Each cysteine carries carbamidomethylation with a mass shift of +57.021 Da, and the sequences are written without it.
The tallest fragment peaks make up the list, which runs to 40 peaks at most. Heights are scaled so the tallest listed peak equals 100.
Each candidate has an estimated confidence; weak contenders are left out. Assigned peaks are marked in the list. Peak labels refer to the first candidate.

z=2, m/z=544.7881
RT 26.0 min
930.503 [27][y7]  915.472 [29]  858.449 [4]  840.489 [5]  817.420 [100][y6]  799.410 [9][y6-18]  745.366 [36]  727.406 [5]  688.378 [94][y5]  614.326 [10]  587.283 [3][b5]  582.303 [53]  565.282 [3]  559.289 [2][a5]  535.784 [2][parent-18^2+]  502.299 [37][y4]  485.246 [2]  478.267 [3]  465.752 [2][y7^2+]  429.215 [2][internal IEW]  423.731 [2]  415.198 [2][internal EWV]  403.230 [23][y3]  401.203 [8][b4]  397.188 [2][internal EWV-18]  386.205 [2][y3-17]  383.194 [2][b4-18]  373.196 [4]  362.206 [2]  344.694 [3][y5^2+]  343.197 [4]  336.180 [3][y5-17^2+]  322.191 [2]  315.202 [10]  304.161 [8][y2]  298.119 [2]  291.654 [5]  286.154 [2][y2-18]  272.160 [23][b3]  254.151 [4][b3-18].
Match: SAIEWVVER [99%]
Formula: C49H77N13O15; Share of listed intensity explained: 67%; Bonds covered: 6 of 8; From protein: Restriction/modification enzyme (MXAN_1808, Q1DBB9); Residues: 1578-1586; Precursor neutral mass: 1087.562 Da; Order taken from the database: S1-A2, E8-R9

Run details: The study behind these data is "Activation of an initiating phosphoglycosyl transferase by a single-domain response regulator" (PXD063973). Biological source: Myxococcus xanthus DK 1622. The sample: strain: DK1622 background; material: cells. Digestion was done with trypsin. Spectra were recorded on Orbitrap Exploris 480 using HCD fragmentation.